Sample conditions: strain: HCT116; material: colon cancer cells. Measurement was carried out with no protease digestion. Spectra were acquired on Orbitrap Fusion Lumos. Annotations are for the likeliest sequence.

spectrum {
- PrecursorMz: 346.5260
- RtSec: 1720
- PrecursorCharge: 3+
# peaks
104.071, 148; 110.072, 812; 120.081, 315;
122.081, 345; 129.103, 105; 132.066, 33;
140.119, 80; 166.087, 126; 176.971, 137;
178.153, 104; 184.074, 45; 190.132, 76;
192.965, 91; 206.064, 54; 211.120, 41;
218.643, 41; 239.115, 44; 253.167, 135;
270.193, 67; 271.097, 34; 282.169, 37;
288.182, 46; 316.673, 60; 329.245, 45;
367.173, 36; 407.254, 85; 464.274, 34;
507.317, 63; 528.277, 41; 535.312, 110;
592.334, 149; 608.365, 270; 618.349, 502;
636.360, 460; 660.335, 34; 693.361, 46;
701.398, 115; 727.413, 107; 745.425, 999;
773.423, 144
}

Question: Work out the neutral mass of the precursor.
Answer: A neutral mass of 1036.556 Da follows from (m/z − 1.00728) × 3.

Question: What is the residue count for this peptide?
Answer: 9 residues long.

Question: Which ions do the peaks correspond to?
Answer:
ion	m/z
imm. H	110.072
imm. F	120.081
y1	166.087
int(TH-CO)	211.120
int(TH)	239.115
b2-NH3	253.167
b2	270.193
int(HGAT)	367.173
b3	407.254
b4	464.274
a5	507.317
b5	535.312
a6	608.365
b6-H2O	618.349
b6	636.360
a7	745.425
b7	773.423

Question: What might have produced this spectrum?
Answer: IRHGATHVF
Reliability: 0.99
Competing matches: none close

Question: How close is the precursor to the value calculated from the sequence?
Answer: By calculation the m/z is 346.5262, which means an error of -0.5 ppm.

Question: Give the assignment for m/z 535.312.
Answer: At m/z 535.312 the ion is b5, which denotes the first 5 residues (IRHGA), charge 1+.

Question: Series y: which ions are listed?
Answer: y1.